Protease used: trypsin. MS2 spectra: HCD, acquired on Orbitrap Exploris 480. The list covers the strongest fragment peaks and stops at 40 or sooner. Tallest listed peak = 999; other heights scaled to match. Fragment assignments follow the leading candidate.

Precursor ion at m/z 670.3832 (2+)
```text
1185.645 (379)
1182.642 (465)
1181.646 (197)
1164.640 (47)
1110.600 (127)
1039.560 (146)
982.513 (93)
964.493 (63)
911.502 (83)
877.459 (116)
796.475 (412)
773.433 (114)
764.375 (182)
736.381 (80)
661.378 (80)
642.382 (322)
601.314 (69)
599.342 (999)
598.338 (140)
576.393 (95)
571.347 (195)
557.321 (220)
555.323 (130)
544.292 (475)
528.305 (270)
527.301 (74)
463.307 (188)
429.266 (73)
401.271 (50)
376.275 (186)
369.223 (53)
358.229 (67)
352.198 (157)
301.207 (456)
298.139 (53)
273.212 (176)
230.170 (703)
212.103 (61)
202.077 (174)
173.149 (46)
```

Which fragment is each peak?
230.170 intact tag, 273.212 a1, 301.207 b1, 358.229 b2, 376.275 y1, 401.271 a3, 429.266 b3, 463.307 y2, 544.292 b4, 576.393 y3, 601.314 b5, 661.378 precursor-H2O^2+, 736.381 a6, 764.375 b6, 796.475 y5, 877.459 b7, 911.502 y6, 964.493 b8, 1039.560 y8

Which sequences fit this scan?
[+229.1629]-AGADGYLSK[+229.1629], probability 99%

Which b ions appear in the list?
b1, b2, b3, b4, b5, b6, b7 and b8.

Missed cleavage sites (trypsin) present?
Count: 0.

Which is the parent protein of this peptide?
Response regulator transcription factor (EU348_07440, A0A411DTZ8, Chryseobacterium indologenes), residues 100 to 108.

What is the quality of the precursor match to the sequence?
m/z calculated: 670.3847. Resulting error: -2.3 ppm.